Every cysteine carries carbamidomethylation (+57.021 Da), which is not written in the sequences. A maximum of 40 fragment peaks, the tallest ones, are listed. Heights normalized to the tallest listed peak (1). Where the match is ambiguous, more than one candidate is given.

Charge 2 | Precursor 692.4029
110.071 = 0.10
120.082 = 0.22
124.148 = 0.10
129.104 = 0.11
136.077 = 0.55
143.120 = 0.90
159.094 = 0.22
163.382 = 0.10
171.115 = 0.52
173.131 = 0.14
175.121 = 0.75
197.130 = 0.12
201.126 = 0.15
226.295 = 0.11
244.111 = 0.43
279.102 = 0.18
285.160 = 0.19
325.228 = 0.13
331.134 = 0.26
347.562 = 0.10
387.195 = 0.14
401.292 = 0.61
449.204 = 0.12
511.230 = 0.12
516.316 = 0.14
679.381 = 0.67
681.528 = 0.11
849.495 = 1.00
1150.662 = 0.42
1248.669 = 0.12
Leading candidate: not identified

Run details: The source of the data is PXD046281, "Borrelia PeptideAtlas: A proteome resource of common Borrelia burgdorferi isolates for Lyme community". Material from Borreliella burgdorferi was analysed. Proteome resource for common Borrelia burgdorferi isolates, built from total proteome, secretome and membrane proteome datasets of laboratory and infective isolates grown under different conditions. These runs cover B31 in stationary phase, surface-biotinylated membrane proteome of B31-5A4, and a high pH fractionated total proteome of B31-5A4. The sample: strain: B31; time: stationary phase; method: Q Exactive.